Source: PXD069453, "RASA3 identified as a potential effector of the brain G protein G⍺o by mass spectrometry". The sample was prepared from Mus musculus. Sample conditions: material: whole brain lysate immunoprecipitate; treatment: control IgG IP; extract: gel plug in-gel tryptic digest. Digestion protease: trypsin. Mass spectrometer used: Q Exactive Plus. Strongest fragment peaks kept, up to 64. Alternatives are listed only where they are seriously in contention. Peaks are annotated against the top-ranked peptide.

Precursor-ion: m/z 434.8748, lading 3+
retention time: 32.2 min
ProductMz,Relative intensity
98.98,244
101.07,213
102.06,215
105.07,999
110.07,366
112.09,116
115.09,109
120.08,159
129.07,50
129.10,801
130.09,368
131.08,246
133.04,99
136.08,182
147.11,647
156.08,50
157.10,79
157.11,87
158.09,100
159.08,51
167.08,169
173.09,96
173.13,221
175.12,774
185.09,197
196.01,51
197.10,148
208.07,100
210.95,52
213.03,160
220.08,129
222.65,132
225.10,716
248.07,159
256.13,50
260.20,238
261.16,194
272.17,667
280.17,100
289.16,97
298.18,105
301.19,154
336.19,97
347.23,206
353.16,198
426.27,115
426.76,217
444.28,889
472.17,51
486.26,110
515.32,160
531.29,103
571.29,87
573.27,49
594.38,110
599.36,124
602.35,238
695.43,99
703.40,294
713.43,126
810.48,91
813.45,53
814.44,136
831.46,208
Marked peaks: 147.11 -> y1 +K; 260.20 -> y2 +L; 347.23 -> y3 +S; 444.28 -> y4 +P; 222.65 -> y4(2+); 515.32 -> y5 +A; 602.35 -> y6 +S; 703.40 -> y7 +T; 831.46 -> y8 +Q; 248.07 -> b2 +SC[+57.0215]; 472.17 -> b4 +SH; 129.10 -> y1-18; 130.09 -> y1-17; 426.27 -> y4-18; 813.45 -> y8-18; 814.44 -> y8-17; 220.08 -> a2; 256.13 -> SAP internal; 280.17 -> PSL-18 internal; 298.18 -> PSL internal; 353.16 -> SHQ internal; 101.07 -> imm Q; 110.07 -> imm H; 133.04 -> imm C(cam)
Proposed sequence: SC[+57.0215]SHQTSAPSLK
Estimated probability: 99%
Modifications: carbamidomethylation on C2
Calculated mass: 1301.6034 Da
Source protein: Ras-related GTP-binding protein C (Rragc, Q99K70)
Location: 375-386
Order not fixed by the main ion series: S1-C2, S3-H4